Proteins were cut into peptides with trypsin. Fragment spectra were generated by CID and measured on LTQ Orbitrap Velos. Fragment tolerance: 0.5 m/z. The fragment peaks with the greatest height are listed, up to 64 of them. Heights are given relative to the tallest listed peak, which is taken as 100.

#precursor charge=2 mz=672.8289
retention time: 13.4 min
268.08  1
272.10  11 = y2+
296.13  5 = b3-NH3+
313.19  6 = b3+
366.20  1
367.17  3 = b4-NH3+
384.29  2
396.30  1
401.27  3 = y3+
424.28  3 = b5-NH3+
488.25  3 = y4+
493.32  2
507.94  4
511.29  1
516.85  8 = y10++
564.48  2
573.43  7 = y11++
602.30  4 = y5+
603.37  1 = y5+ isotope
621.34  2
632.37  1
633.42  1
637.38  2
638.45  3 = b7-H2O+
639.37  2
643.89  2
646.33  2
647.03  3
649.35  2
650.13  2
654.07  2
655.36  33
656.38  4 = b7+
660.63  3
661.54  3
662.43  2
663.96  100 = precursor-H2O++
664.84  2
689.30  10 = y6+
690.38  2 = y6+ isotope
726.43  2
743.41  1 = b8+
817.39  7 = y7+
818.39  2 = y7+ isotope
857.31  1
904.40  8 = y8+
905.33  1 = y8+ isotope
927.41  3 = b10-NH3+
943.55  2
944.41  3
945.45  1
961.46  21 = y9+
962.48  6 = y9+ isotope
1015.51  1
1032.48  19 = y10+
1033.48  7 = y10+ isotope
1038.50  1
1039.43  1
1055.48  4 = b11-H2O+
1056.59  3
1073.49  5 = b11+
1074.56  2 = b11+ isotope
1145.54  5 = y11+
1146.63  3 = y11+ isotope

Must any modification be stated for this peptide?
No, there is none to report.

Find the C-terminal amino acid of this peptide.
Residue: arginine (R).

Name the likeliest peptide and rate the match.
* QAIAGSQSNSEPR | very high

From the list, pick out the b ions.
b3, b7, b8 and b11.

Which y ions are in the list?
y2, y3, y4, y5, y6, y7, y8, y9, y10 and y11.

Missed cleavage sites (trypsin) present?
Zero.

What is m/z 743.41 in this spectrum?
m/z 743.41 corresponds to b8+, i.e. the first 8 residues (QAIAGSQS), charge 1+.